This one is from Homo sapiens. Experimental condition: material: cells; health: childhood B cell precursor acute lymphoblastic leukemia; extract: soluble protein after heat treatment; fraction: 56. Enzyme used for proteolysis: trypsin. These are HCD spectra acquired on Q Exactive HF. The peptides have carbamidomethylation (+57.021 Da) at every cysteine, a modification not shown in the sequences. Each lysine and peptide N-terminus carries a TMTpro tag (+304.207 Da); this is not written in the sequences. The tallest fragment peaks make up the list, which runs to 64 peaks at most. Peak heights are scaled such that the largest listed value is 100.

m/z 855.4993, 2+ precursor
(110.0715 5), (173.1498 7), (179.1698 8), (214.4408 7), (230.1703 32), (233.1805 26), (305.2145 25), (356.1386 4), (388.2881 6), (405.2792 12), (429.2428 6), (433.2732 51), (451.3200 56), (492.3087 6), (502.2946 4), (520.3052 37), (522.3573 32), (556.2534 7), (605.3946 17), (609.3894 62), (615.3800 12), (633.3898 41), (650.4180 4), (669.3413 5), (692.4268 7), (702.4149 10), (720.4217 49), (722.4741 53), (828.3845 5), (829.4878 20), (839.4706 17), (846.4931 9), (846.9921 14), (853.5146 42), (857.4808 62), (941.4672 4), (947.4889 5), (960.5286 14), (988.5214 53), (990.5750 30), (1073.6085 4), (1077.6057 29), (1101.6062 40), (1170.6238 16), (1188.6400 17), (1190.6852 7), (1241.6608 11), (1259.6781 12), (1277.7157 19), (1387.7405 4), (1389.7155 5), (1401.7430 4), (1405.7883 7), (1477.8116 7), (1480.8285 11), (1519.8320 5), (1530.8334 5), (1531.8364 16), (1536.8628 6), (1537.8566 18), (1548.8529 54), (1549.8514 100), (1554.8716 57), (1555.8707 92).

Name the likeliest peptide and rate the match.
QSLSHMLSAK - almost certain, 99%

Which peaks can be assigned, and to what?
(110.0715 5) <imm H>, (173.1498 7) <unknown>, (179.1698 8) <unknown>, (214.4408 7) <unknown>, (230.1703 32) <unknown>, (233.1805 26) <unknown>, (305.2145 25) <tag ion>, (356.1386 4) <SHM internal>, (388.2881 6) <unknown>, (405.2792 12) <a1>, (429.2428 6) <b5^2+>, (433.2732 51) <b1>, (451.3200 56) <y1>, (492.3087 6) <a2>, (502.2946 4) <b2-18>, (520.3052 37) <b2>, (522.3573 32) <y2>, (556.2534 7) <unknown>, (605.3946 17) <a3>, (609.3894 62) <y3>, (615.3800 12) <b3-18>, (633.3898 41) <b3>, (650.4180 4) <unknown>, (669.3413 5) <unknown>, (692.4268 7) <a4>, (702.4149 10) <b4-18>, (720.4217 49) <b4>, (722.4741 53) <y4>, (828.3845 5) <unknown>, (829.4878 20) <a5>, (839.4706 17) <b5-18>, (846.4931 9) <parent-18^2+>, (846.9921 14) <parent-17^2+>, (853.5146 42) <y5>, (857.4808 62) <b5>, (941.4672 4) <unknown>, (947.4889 5) <unknown>, (960.5286 14) <a6>, (988.5214 53) <b6>, (990.5750 30) <y6>, (1073.6085 4) <a7>, (1077.6057 29) <y7>, (1101.6062 40) <b7>, (1170.6238 16) <b8-18>, (1188.6400 17) <b8>, (1190.6852 7) <y8>, (1241.6608 11) <b9-18>, (1259.6781 12) <b9>, (1277.7157 19) <y9>, (1387.7405 4) <unknown>, (1389.7155 5) <unknown>, (1401.7430 4) <unknown>, (1405.7883 7) <unknown>, (1477.8116 7) <unknown>, (1480.8285 11) <unknown>, (1519.8320 5) <unknown>, (1530.8334 5) <unknown>, (1531.8364 16) <unknown>, (1536.8628 6) <unknown>, (1537.8566 18) <unknown>, (1548.8529 54) <unknown>, (1549.8514 100) <unknown>, (1554.8716 57) <unknown>, (1555.8707 92) <unknown>.

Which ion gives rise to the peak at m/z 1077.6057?
The peak at m/z 1077.6057 comes from y7, that is, the last 7 residues (SHMLSAK), charge 1+.

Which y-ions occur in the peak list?
y1, y2, y3, y4, y5, y6, y7, y8 and y9.

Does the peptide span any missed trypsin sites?
Zero missed sites.